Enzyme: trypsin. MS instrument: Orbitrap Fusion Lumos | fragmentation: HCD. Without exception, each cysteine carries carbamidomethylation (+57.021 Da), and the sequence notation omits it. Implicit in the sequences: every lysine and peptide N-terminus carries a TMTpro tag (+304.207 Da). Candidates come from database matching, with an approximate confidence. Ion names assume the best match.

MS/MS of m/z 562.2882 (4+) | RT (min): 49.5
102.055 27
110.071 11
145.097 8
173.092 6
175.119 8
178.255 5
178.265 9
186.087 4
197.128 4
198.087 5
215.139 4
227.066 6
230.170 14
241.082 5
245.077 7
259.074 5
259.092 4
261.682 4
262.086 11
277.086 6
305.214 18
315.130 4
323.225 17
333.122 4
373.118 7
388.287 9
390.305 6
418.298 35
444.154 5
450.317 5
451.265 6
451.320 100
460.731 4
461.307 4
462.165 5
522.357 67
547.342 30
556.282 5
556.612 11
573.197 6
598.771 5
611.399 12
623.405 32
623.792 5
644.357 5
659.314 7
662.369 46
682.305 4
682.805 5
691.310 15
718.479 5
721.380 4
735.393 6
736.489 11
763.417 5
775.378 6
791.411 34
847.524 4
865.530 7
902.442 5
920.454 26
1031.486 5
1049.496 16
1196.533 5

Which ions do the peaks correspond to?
{"y1": 451.320, "y2": 522.357, "y2 2+": 261.682, "y3": 623.405, "y4": 736.489, "y5": 865.530, "b1": 418.298, "b2": 547.342, "b3": 662.369, "b4": 791.411, "b5": 920.454, "b6": 1049.496, "b7": 1196.533, "y4-H2O": 718.479, "y5-H2O": 847.524, "b3-H2O": 644.357, "b5-H2O": 902.442, "b6-H2O": 1031.486, "a1": 390.305, "a4": 763.417, "internal TA-CO": 145.097, "internal TA": 173.092, "internal NA": 186.087, "internal LT-H2O": 197.128, "internal LT": 215.139, "internal ED-H2O": 227.066, "internal EE-H2O": 241.082, "internal ED": 245.077, "internal EM(+15.99)-H2O": 259.074, "internal EE": 259.092, "internal M(+15.99)N": 262.086, "internal EM(+15.99)": 277.086, "internal NAE": 315.130, "internal M(+15.99)NA": 333.122, "internal EM(+15.99)NA": 462.165, "E immonium": 102.055, "intact tag": 305.214}

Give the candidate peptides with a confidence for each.
1. LEDEEEM(+15.99)NAELTAK (prob. 99%)

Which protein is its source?
Myosin-6 (Myh6, Q02566), residues 928 to 941; the same sequence is also encoded elsewhere (other genes: 1).

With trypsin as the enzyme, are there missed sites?
No.

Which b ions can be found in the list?
b1, b2, b3, b4, b5, b6 and b7.

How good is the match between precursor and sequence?
Theory gives m/z 562.2893; the error is then -2.0 ppm.